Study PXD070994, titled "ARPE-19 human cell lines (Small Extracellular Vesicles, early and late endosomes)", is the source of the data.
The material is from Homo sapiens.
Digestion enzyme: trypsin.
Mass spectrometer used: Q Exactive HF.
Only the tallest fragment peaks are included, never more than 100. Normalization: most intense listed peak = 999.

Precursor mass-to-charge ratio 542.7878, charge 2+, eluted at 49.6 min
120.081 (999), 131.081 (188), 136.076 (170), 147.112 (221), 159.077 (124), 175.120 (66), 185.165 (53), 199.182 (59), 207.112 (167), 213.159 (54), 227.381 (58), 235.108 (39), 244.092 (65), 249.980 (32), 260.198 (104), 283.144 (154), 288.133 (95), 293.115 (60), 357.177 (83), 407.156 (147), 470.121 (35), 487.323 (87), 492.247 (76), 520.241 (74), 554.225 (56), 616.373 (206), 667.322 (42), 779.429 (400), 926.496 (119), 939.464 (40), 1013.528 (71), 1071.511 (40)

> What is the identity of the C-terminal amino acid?
K = lysine.

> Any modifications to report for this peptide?
No, there is none to report.

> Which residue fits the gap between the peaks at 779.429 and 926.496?
The gap is 147.067, which matches phenylalanine (F), residue mass 147.068.

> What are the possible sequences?
ASFYENIIK (99%)

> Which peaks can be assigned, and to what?
120.081 is imm. F | 131.081 is a2 | 136.076 is imm. Y | 147.112 is y1 | 159.077 is b2 | 207.112 is int. SF-CO | 235.108 is int. SF | 244.092 is int. EN | 260.198 is y2 | 288.133 is b3-H2O | 293.115 is int. YE | 357.177 is int. ENI | 407.156 is int. YEN | 487.323 is y4 | 520.241 is int. YENI | 554.225 is int. FYEN | 779.429 is y6 | 926.496 is y7 | 1013.528 is y8

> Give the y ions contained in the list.
y1, y2, y4, y6, y7 and y8.

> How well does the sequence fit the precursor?
Calc. m/z 542.7873, error +0.9 ppm.

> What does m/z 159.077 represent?
At m/z 159.077 the ion is b2, which denotes the first 2 residues (AS), charge 1+.